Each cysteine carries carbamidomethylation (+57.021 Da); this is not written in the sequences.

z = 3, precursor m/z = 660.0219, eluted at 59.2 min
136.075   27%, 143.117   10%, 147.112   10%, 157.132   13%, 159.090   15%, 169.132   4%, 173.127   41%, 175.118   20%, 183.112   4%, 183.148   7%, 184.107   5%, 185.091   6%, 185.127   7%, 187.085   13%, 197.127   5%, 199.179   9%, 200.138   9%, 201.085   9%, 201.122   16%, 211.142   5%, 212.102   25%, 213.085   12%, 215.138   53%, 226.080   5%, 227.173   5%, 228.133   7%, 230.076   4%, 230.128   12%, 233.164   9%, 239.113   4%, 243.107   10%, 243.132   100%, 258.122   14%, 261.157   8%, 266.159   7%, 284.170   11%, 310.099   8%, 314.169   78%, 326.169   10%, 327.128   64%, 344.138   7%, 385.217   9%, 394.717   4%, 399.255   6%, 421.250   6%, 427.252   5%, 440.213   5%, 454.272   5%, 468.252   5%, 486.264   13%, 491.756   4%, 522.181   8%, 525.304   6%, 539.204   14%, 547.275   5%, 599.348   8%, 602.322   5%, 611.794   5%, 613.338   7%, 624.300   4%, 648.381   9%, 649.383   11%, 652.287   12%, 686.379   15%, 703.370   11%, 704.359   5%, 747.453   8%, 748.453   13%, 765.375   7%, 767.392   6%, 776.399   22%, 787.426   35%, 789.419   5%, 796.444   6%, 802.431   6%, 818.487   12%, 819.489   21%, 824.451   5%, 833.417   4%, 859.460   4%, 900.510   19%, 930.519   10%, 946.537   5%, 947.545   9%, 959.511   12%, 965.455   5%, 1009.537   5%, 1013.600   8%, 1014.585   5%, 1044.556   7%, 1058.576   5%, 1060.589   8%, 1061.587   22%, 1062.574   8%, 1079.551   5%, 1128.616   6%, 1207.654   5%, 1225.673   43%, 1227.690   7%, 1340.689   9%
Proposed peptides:
* IEALPNDPDLLTSLTTHK (99%)
Modified residues: none
Precursor error: +1.0 ppm
Cleavages seen: 15 of 17
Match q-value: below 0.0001
Source protein: Uncharacterized protein (PTTT1_LOCUS2412, A0A8J9RY79)
Protein positions: 105-122
Precursor neutral mass: 1977.044 Da
Order not fixed by the main ion series: I1-E2, P5-N6
Ion assignments:
147.112 y1
184.107 y3-H2O^2+
215.138 a2
243.132 b2
266.159 y2-H2O
284.170 y2
314.169 b3
326.169 PDL internal
327.128 PND internal
385.217 y3
399.255 a4
427.252 b4
440.213 LPND internal
468.252 y4-H2O
486.264 y4
539.204 PNDPD internal
599.348 y5
613.338 y11^2+
652.287 PNDPDL internal
686.379 y6
767.392 y14-H2O^2+
776.399 y14^2+
787.426 y7
859.460 y16-H2O^2+
900.510 y8
965.455 b9
1013.600 y9
1128.616 y10
1207.654 y11-H2O
1225.673 y11
1340.689 y12

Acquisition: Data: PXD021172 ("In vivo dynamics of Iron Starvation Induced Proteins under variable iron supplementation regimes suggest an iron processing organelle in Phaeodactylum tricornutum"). The sample derives from Phaeodactylum tricornutum. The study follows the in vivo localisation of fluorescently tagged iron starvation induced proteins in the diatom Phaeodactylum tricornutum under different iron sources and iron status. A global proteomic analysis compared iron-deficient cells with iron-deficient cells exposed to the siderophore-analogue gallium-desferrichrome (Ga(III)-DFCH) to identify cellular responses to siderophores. Conditions of this sample: material: cells. The proteins were cleaved with trypsin. Instrument = Q Exactive Plus.